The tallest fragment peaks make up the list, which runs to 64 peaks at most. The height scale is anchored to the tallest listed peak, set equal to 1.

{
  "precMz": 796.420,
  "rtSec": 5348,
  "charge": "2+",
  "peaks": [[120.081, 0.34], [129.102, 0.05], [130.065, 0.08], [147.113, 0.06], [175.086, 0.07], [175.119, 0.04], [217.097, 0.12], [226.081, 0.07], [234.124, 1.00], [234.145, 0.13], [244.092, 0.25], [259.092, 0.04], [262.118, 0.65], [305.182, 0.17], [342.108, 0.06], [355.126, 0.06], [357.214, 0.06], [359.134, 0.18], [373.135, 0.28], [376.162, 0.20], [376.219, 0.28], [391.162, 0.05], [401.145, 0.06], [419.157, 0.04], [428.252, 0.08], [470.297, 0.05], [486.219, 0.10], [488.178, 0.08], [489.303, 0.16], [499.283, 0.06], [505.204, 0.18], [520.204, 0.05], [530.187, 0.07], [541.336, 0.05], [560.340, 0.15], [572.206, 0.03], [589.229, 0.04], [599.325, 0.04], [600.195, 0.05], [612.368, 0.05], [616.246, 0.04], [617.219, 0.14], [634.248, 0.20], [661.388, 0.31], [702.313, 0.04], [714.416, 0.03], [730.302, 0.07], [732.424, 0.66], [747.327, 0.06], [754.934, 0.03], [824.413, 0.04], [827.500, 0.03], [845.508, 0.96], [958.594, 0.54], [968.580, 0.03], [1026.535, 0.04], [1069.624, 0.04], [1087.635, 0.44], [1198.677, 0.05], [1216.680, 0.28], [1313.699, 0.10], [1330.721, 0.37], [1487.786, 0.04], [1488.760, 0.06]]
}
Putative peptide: NFNEEIIATALAASK, 0.99
Mods: none | Formula: C70H114N18O24 | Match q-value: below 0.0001 | Protein match: TRAP dicarboxylate transporter-DctP subunit (Pden_0193, A1AYG5) | Residues: 299-313 | Species: Paracoccus denitrificans | Measured neutral mass: 1590.825 Da
Labelled peaks: 147.113 (y1) | 234.145 (y2) | 305.182 (y3) | 376.219 (y4) | 489.303 (y5) | 560.340 (y6) | 661.388 (y7) | 732.424 (y8) | 845.508 (y9) | 958.594 (y10) | 1087.635 (y11) | 1216.680 (y12) | 1330.721 (y13) | 262.118 (b2) | 376.162 (b3) | 505.204 (b4) | 634.248 (b5) | 747.327 (b6) | 129.102 (y1-18) | 714.416 (y8-18) | 827.500 (y9-18) | 1069.624 (y11-18) | 1198.677 (y12-18) | 1313.699 (y13-17) | 359.134 (b3-17) | 488.178 (b4-17) | 617.219 (b5-17) | 730.302 (b6-17) | 234.124 (a2) | 226.081 (int NE-18) | 244.092 (int NE) | 259.092 (int EE) | 355.126 (int NEE-18) | 357.214 (int IATA) | 373.135 (int NEE) | 391.162 (int FNE) | 486.219 (int NEEI) | 520.204 (int FNEE) | 120.081 (immonium F)

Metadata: The sample analysed here came from Paracoccus denitrificans SD1. Conditions of this sample: material: cells. Digested with trypsin. Fragmentation by HCD; spectra measured on Orbitrap Exploris 480.